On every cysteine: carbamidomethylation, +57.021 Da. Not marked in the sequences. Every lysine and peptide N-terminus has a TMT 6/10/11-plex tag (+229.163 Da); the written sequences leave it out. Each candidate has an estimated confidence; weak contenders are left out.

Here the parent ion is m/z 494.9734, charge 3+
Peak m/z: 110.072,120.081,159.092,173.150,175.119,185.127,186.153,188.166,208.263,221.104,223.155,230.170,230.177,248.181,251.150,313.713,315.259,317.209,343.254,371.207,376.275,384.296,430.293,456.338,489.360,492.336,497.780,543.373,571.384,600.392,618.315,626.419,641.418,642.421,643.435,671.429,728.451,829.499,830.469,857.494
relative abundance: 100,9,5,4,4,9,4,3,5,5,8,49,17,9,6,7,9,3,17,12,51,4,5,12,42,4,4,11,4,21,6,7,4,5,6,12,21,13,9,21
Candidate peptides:
1. LLQADSHIK | 95%
Calculated mass: 1481.8972 Da
Precursor mass error: +0.8 ppm
Share of listed intensity explained: 63%
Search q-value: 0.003
Protein match: Probable E3 ubiquitin-protein ligase HERC6 (HERC6, Q8IVU3)
Residues: 635-643
Neutral mass: 1481.898 Da
Residues the ladder does not order: Q3-S6
Matched peaks:
m/z 376.275: y1
m/z 489.360: y2
m/z 626.419: y3
m/z 313.713: y3^2+
m/z 343.254: b1
m/z 456.338: b2
m/z 857.494: b6
m/z 497.780: b7^2+
m/z 315.259: a1
m/z 829.499: a6
m/z 223.155: internal HI-CO
m/z 251.150: internal HI
m/z 110.072: immonium H
m/z 230.170: tag ion

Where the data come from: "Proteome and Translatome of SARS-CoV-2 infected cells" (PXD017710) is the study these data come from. Source organism: Homo sapiens. Sample conditions: run type: fraction series; material: cells; fraction: 8. Enzymatic digestion was performed using trypsin. Instrument used: Q Exactive HF. Fragmentation used: HCD.